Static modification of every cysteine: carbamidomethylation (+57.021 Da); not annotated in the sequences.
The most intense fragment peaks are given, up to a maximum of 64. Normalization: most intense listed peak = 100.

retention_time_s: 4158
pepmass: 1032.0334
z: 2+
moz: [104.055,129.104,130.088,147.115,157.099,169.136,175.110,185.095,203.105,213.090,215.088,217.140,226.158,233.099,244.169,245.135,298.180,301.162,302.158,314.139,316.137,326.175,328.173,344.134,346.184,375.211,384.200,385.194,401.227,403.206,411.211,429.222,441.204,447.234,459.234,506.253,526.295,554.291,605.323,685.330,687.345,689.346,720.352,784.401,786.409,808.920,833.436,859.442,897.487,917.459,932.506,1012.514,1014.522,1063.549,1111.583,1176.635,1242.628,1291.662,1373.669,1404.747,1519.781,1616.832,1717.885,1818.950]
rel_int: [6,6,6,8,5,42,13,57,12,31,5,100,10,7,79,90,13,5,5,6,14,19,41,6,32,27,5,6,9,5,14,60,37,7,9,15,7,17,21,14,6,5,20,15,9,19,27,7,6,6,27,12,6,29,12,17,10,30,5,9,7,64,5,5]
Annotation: {"147.115": "y1 +K", "244.169": "y2 +P", "375.211": "y3 +M", "506.253": "y4 +M", "605.323": "y5 +V", "720.352": "y6 +D", "833.436": "y7 +L", "932.506": "y8 +V", "1063.549": "y9 +M", "1176.635": "y10 +L", "1291.662": "y11 +D", "1404.747": "y12 +I", "1519.781": "y13 +D", "1616.832": "y14 +P", "808.920": "y14++", "1717.885": "y15 +T", "859.442": "y15++", "245.135": "b2 +IM", "346.184": "b3 +T", "447.234": "b4 +T", "129.104": "y1-H2O", "130.088": "y1-NH3", "226.158": "y2-H2O", "328.173": "b3-H2O", "429.222": "b4-H2O", "217.140": "a2", "175.110": "int TT-CO", "185.095": "int PD-CO", "203.105": "int TT", "213.090": "int PD", "215.088": "int MT-H2O", "233.099": "int MT", "314.139": "int TPD", "326.175": "int PDI", "441.204": "int PDID", "459.234": "int DLMV", "554.291": "int PDIDL", "685.330": "int PDIDLM", "104.055": "Imm-M"}
Candidate sequences:
1. IMTTPDIDLMVLDVMMPK 0.99
Elemental formula: C90H155N19O27S4
Source protein: DNA-binding response regulator (CKN69_02340, A0A2R8A4P0)
Protein's organism: Carnobacterium divergens
Neutral mass: 2062.052 Da

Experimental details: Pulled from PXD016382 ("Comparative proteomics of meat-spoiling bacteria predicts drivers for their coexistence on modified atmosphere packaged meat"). Proteolysis was carried out with trypsin. Spectra were recorded on Q Exactive HF-X using HCD fragmentation.